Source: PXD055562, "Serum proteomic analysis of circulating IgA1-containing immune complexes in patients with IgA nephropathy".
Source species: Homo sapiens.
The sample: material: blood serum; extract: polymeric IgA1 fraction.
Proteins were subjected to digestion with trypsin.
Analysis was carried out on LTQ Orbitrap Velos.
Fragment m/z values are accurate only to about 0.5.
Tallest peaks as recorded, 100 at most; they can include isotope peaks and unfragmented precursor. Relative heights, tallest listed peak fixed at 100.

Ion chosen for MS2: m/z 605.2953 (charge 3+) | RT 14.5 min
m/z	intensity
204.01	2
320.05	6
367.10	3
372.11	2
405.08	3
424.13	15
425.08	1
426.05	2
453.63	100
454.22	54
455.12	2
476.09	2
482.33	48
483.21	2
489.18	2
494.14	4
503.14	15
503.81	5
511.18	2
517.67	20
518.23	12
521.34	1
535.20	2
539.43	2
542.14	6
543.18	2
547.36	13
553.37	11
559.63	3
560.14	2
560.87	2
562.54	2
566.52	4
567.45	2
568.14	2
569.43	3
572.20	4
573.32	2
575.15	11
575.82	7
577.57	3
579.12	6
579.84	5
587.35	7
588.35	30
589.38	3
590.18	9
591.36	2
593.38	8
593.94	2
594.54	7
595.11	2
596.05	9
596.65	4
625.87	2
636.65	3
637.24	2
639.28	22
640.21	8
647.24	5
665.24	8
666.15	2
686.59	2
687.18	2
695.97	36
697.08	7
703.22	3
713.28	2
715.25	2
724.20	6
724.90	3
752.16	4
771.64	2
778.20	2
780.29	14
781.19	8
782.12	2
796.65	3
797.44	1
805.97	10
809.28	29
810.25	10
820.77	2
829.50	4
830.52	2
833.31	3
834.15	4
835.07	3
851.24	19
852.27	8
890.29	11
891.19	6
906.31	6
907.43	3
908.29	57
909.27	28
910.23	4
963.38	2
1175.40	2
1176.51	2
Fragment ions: y8 2+ = 482.33, b5 = 593.38, b9 2+ = 454.22, b10 2+ +P = 503.14, b15 3+ = 547.36, y7-NH3 = 890.29, b5-H2O = 575.15, y7-NH3 isotope = 891.19
Shortlist:
* EHLVNISGGPM(+15.99)TYSHR 0.85
Calculated monoisotopic mass: 1812.8577 Da; Cleavages seen: 5 of 15; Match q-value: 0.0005; Taxon: Homo sapiens; Observed mass: 1812.864 Da